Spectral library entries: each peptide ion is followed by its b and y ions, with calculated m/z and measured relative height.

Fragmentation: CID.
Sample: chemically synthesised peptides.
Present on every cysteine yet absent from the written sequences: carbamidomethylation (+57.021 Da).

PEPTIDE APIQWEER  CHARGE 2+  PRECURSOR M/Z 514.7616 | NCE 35
169.097 [72] b2
175.119 [54] y1
282.181 [72] b3
304.162 [295] y2
310.145 [1] y4++
374.175 [17] y5++
410.240 [127] b4
430.717 [135] y6++
433.204 [150] y3
479.243 [999] y7++
596.319 [46] b5
619.283 [674] y4
725.362 [183] b6
747.342 [622] y5
854.404 [45] b7
860.426 [318] y6
957.479 [20] y7

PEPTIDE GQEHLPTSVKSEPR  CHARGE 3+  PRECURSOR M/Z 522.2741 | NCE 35
175.119 [81] y1
186.087 [51] b2
201.111 [5] y3++
226.598 [8] b4++
244.627 [6] y4++
272.172 [999] y2
283.140 [6] b5++
308.674 [58] y5++
315.130 [30] b3
331.666 [3] b6++
358.208 [24] y6++
382.190 [9] b7++
401.214 [54] y3
401.725 [54] y7++
425.706 [24] b8++
452.189 [95] b4
452.248 [95] y8++
475.241 [25] b9++
488.246 [370] y4
500.775 [249] y9++
539.288 [34] b10++
557.317 [194] y10++
565.273 [221] b5
582.804 [50] b11++
616.341 [220] y5
625.846 [172] y11++
647.325 [596] b12++
662.326 [16] b6
690.367 [301] y12++
695.852 [11] b13++
715.410 [24] y6
754.397 [7] y13++
763.373 [31] b7
802.442 [22] y7
850.405 [44] b8
903.489 [10] y8
949.474 [184] b9
1000.542 [109] y9
1077.569 [4] b10
1113.626 [8] y10

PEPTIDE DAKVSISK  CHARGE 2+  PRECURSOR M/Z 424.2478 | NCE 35
147.113 [57] y1
187.071 [37] b2
234.145 [72] y2
251.137 [9] b5++
267.168 [12] y5++
315.166 [30] b3
331.216 [302] y6++
347.229 [30] y3
351.195 [33] b7++
366.734 [999] y7++
434.261 [147] y4
501.267 [24] b5
533.329 [362] y5
614.351 [51] b6
661.424 [111] y6
701.383 [66] b7
732.461 [9] y7

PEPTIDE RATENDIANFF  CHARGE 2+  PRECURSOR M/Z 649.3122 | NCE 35
228.146 [2] b2
313.155 [134] y2
329.193 [5] b3
400.698 [12] b7++
427.198 [45] y3
436.217 [25] b8++
458.236 [16] b4
493.239 [106] b9++
498.235 [62] y4
566.773 [999] b10++
572.279 [15] b5
611.319 [13] y5
687.306 [47] b6
726.346 [4] y6
800.390 [266] b7
840.389 [6] y7
871.427 [179] b8
969.431 [11] y8
985.470 [278] b9
1070.479 [3] y9
1132.538 [31] b10
1141.516 [1] y10

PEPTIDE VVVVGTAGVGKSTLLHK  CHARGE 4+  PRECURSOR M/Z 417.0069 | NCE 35
133.090 [1] y3+++
142.589 [1] y2++
147.113 [2] y1
199.132 [177] y3++
199.144 [177] b2
204.467 [1] y5+++
233.478 [2] y6+++
276.176 [1] y7+++
284.172 [4] y2
295.184 [1] y8+++
298.213 [24] b3
306.197 [3] y5++
328.206 [5] y9+++
347.213 [23] y10+++
349.713 [2] y6++
370.893 [40] y11+++
397.256 [31] y3
397.281 [31] b4
404.575 [20] y12+++
423.582 [22] y13+++
442.272 [28] y8++
454.302 [6] b5
456.605 [91] y14+++
484.300 [84] b11++
489.628 [999] y15+++
491.806 [26] y9++
506.972 [4] b16+++
510.340 [8] y4
520.317 [86] y10++
522.651 [51] y16+++
555.350 [34] b6
555.835 [34] y11++
578.340 [1] b13++
606.359 [12] y12++
611.388 [2] y5
626.387 [48] b7
634.870 [327] y13++
634.882 [327] b14++
683.409 [7] b8
684.404 [54] y14++
691.424 [1] b15++
698.420 [2] y6
782.477 [1] b9
783.472 [1] y16++
826.515 [1] y7
839.499 [1] b10
883.536 [1] y8
967.594 [1] b11
1039.626 [1] y10